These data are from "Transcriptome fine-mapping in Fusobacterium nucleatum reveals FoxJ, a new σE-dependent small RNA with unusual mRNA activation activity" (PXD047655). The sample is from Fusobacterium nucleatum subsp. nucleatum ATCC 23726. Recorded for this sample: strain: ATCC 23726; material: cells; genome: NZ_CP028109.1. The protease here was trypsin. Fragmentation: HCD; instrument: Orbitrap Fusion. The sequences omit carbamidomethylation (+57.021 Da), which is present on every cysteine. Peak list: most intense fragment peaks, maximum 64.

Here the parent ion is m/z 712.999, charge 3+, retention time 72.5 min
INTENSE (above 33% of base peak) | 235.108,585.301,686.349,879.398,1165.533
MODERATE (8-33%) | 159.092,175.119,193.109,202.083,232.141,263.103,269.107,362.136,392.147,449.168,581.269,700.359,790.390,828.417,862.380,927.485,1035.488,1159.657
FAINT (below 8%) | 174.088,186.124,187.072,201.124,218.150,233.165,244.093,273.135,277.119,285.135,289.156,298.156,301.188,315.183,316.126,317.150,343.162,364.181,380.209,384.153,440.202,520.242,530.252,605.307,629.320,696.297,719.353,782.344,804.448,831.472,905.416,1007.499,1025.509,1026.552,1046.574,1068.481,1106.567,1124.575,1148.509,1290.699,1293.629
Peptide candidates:
- NSNVENWKPYDANGEMIR, probability 99%
Theoretical neutral mass: 2135.9695 Da
Matched intensity: 19%
Cleavages seen: 10 of 17
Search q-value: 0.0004
Source protein: Glutathione hydrolase proenzyme (ggt, D5REI2)
Organism: Fusobacterium nucleatum
Observed mass: 2135.975 Da
Identified fragments:
| m/z | ion |
|---|---|
| 1165.533 | y10 |
| 202.083 | b2 |
| 790.390 | y7 |
| 175.119 | y1 |
| 159.092 | W immonium |
| 905.416 | y8 |
| 605.307 | y5 |
| 719.353 | y6 |
| 174.088 | a2 |
| 1068.481 | y9 |
| 316.126 | b3 |
| 1148.509 | y10-NH3 |
| 1293.629 | y11 |